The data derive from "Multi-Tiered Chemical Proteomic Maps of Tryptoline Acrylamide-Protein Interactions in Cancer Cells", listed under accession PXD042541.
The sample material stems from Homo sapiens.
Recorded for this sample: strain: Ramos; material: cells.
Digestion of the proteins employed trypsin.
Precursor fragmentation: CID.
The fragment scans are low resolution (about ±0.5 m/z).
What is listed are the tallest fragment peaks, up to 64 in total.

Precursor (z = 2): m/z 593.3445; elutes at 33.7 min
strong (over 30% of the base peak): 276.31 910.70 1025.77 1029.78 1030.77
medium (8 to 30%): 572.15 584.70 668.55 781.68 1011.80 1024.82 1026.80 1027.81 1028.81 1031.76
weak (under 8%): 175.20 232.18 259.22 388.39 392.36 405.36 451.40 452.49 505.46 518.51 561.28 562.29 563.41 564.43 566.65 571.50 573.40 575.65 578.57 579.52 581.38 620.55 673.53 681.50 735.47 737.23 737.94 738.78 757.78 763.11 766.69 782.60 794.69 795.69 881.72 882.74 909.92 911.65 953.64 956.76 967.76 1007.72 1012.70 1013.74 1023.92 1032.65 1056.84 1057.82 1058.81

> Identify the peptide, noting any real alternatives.
(+304.21)-SLYLETR, probability 98%

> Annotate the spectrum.
- y1+, 175.20
- y2-NH3+, 259.22
- y2+, 276.31
- y3-NH3+, 388.39
- b1+, 392.36
- y3+, 405.36
- b2+, 505.46
- y4+, 518.51
- precursor-H2O++, 584.70
- b3+, 668.55
- y5+, 681.50
- b4+, 781.68
- b4+ M+1, 782.60
- y6+, 794.69
- b5+, 910.70
- b5+ M+1, 911.65
- b6+, 1011.80
- b6+ M+1, 1012.70

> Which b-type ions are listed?
b1, b2, b3, b4, b5 and b6.

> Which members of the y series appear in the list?
y1, y2, y3, y4, y5 and y6.

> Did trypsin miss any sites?
The peptide contains none.